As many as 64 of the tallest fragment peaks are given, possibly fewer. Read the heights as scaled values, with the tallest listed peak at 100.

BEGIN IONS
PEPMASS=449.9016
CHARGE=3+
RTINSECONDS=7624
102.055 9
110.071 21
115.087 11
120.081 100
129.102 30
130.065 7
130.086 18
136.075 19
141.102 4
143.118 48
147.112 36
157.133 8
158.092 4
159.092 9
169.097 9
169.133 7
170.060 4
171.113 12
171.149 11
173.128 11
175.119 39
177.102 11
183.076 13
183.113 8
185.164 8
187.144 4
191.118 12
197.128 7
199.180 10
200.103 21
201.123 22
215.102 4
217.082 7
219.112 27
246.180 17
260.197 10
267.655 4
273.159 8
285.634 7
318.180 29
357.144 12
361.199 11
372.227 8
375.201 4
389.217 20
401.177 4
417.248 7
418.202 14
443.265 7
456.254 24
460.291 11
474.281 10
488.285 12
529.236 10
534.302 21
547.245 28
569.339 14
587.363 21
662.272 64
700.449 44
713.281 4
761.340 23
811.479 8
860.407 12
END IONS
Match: GLFAVVVDENER
Certainty: confident
Modified residues: none | Chemical formula: C59H94N16O20 | Calculated mass: 1346.6830 Da
Ion assignments:
  102.055 immonium E
  120.081 immonium F
  143.118 a_2
  158.092 y_1-17
  171.113 b_2
  175.119 y_1
  191.118 int(FA-28)
  215.102 int(VD)
  219.112 int(FA)
  318.180 b_3
  389.217 b_4
  401.177 y_3-17
  417.248 int(FAVV)
  418.202 y_3
  460.291 a_5
  488.285 b_5
  529.236 y_4-18
  547.245 y_4
  569.339 b_6-18
  662.272 y_5
  761.340 y_6
  860.407 y_7

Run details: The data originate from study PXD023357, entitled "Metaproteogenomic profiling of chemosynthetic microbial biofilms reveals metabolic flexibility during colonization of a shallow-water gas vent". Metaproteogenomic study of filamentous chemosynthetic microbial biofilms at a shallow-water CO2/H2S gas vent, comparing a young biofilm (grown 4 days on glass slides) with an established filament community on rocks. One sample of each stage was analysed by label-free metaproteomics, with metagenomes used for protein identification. Sample details: organism: microbial mat metagenome (Epsilon- and Gammaproteobacteria); material: filamentous microbial biofilm; setting: shallow-water marine gas vent, about 3 m depth; extract: total protein, Laemmli buffer and urea, in-gel trypsin digest; method: label-free nanoLC-MS/MS, C18, Q Exactive HF, data-dependent acquisition. The proteins underwent trypsin digestion.